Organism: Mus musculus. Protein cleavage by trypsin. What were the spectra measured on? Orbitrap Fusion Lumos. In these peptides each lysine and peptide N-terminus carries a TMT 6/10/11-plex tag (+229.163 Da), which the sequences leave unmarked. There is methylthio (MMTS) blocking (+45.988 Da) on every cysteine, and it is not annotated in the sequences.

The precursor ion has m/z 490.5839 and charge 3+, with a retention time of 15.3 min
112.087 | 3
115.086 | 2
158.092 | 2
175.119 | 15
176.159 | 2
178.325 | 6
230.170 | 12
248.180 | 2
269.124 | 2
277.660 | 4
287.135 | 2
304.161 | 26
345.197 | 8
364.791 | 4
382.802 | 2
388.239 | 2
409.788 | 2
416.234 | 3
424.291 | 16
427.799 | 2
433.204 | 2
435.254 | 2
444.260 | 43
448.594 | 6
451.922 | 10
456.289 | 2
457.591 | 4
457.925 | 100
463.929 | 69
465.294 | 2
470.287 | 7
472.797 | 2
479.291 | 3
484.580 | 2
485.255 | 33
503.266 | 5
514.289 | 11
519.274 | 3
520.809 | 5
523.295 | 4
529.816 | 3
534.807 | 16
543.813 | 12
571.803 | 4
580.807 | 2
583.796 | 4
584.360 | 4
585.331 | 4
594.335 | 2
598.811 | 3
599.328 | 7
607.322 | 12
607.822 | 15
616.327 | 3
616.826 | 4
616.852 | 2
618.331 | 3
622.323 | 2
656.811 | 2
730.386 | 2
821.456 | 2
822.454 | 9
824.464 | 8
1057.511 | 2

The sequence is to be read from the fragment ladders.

Neutral mass 1468.730 Da (precursor m/z 490.5839, 3+).

y ladder from the C-terminus, baseline water + proton = 19.018:
y1 175.119: +156.101 = R
y2 304.161: +129.042 = E
y3 433.204: +129.043 = E
Gap between the last y ion and the whole peptide (MH+): 1036.53 = unidentified residues

In the b series, reading runs from the N-terminus and begins at a proton (1.007):
b1 345.197: +344.190 = D with the terminal +229.16
b2 416.234: +71.037 = A

Given the precursor mass, the b ion at 416.234 and the y ion at 433.204 break bonds that are 621.31 apart: unidentified residues

Partial sequence: DA{621.31}EER.

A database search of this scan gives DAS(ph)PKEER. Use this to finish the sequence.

The gap of 621.31 is S(ph)PK(tmt), calculated 621.309.
The peptide's calculated mass is 1468.733 Da.

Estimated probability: 99%
Assignments:
R-NH3 immonium 112.09
y1-NH3 158.09
y1 175.12
intact tag 230.17
y2-NH3 287.14
y2 304.16
b1 345.20
a2 388.24
b2 416.23
y3 433.20
y5-H2O++ 435.25
y5++ 444.26
p-H3PO4+++ 457.93
b5-H3PO4++ 470.29
p-H2O+++ 484.58
b3-H3PO4 485.26
y7-H3PO4++ 514.29
b5++ 519.27
b6-H3PO4++ 534.81
b6++ 583.80
int(PKE) 584.36
b7-H3PO4++ 599.33